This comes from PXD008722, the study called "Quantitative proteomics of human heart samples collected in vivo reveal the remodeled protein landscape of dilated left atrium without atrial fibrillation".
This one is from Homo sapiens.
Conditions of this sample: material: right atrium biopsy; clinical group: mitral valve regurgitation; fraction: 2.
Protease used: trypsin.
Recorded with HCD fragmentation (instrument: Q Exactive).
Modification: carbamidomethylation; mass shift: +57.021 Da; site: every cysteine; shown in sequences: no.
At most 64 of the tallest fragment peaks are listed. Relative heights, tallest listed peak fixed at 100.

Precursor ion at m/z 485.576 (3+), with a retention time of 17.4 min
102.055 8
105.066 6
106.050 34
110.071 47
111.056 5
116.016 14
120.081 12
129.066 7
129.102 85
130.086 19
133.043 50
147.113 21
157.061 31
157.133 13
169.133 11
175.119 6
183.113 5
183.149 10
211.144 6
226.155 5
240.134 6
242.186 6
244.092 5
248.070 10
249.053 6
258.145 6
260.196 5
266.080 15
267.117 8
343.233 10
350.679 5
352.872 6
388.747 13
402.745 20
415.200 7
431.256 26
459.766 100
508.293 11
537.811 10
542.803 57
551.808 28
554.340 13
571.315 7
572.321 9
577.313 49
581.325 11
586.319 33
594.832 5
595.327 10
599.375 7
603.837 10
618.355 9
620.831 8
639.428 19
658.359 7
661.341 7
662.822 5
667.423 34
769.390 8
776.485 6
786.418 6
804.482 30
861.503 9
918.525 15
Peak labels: 106.050 is y1 +S | 266.080 is y2 +C | 554.340 is b5 | 667.423 is b6 +L | 804.482 is b7 +H | 402.745 is b7++ | 861.503 is b8 +G | 431.256 is b8++ | 918.525 is b9 +G | 459.766 is b9++ | 508.293 is b10++ +P | 551.808 is b11++ +S | 595.327 is b12++ +S | 248.070 is y2-H2O | 120.081 is b2-NH3++ | 542.803 is b11-H2O++ | 586.319 is b12-H2O++ | 639.428 is a6 | 776.485 is a7 | 110.071 is immonium H | 133.043 is immonium C(cam)
Call: RVLGQLHGGPSSCS, probability 99%
Modified residues: only the fixed ones
Theoretical neutral mass: 1453.7096 Da
Backbone bonds with an ion: 9 of 13
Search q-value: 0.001
Termini: one end was not made by the enzyme